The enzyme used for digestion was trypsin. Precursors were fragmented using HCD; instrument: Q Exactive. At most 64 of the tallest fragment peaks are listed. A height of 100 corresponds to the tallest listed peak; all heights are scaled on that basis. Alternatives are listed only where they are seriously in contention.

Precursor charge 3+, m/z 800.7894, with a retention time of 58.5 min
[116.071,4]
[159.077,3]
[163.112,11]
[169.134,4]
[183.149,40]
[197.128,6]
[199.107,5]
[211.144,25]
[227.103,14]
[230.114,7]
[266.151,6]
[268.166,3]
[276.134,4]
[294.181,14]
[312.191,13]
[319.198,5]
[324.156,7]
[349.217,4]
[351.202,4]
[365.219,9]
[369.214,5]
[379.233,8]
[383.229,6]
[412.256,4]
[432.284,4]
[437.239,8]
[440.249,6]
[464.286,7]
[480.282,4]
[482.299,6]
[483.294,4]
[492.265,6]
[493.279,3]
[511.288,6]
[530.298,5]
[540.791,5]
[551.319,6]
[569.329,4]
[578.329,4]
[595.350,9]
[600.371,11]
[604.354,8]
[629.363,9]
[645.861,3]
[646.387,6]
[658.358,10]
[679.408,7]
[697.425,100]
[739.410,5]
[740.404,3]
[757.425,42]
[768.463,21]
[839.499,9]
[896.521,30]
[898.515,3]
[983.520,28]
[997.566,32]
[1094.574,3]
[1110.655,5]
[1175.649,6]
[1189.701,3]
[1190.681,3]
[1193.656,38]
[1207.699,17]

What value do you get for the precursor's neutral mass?
The value is 2399.346 Da, the product of (m/z − 1.00728) and 3.

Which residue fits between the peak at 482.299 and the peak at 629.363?
The spacing comes out at 147.064. That corresponds to phenylalanine (F), residue mass 147.068.

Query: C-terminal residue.
Lysine, K.

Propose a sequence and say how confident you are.
VPVSVFQPEPLPLTGAAPPALTAK, confident

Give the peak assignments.
internal TG 159.077 | a2 169.134 | internal PL-CO 183.149 | b2 197.128 | internal PE-CO 199.107 | internal PL 211.144 | internal PE 227.103 | internal TGA 230.114 | internal APP 266.151 | internal FQ 276.134 | internal PLT-H2O 294.181 | internal PLT 312.191 | y3 319.198 | internal PEP 324.156 | y7++ 349.217 | b4-H2O 365.219 | internal PLTG 369.214 | internal PPAL 379.233 | b4 383.229 | y4 432.284 | internal PEPL 437.239 | y10-NH3++ 440.249 | b5-H2O 464.286 | internal PPALT 480.282 | b5 482.299 | internal PLTGAA 511.288 | internal PVSVF 530.298 | internal PPALTA 551.319 | y13-H2O++ 595.350 | y6 600.371 | y13++ 604.354 | b6 629.363 | internal PVSVFQ 658.358 | y7-H2O 679.408 | y7 697.425 | b7-H2O 739.410 | b7-NH3 740.404 | b7 757.425 | y8 768.463 | y9 839.499 | y10 896.521 | b9 983.520 | y11 997.566 | y12 1110.655 | b11-H2O 1175.649 | y13-H2O 1189.701 | y13-NH3 1190.681 | b11 1193.656 | y13 1207.699

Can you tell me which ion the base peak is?
The ion at m/z 697.425 is y7, corresponding to the last 7 residues (PPALTAK), charge 1+.

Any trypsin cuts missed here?
No site was missed.